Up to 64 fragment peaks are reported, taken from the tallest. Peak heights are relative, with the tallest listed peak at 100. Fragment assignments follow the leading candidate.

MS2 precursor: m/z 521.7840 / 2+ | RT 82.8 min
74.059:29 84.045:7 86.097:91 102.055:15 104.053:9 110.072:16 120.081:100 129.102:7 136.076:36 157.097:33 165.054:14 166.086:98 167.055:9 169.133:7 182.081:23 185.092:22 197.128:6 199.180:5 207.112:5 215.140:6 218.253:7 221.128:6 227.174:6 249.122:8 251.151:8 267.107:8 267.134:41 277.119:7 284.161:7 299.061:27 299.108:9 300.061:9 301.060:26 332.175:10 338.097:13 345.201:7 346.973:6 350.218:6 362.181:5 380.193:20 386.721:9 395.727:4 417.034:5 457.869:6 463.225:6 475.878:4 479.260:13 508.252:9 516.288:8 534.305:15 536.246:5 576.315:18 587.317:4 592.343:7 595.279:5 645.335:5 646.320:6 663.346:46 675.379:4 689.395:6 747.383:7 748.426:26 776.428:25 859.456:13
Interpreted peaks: 166.086: y1 | 267.134: y2 | 646.320: y5 | 185.092: b2 | 284.161: b3 | 534.305: b5 | 663.346: b6 | 332.175: b6++ | 776.428: b7 | 249.122: y2-H2O | 516.288: b5-H2O | 645.335: b6-H2O | 157.097: a2 | 169.133: internal-PV-CO | 197.128: internal-PV | 215.140: internal-LT | 251.151: internal-LH | 267.107: internal-HE | 350.218: internal-VLH | 362.181: internal-LHE-H2O | 380.193: internal-LHE | 479.260: internal-VLHE | 576.315: internal-PVLHE | 689.395: internal-PVLHEL | 74.059: imm. T | 84.045: imm. E-H2O | 86.097: imm. L/I | 102.055: imm. E | 110.072: imm. H | 120.081: imm. F
ID: SPVLHELTF - 99%
Mass error: +3.8 ppm
Organism: Homo sapiens
Order not fixed by the main ion series: S1-P2

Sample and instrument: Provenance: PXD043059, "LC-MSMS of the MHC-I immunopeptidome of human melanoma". The biological source of the sample is Homo sapiens. Experimental condition: extract: MHC class I immunoprecipitated peptides. Protease digestion: not performed. For these measurements the instrument was orbitrap.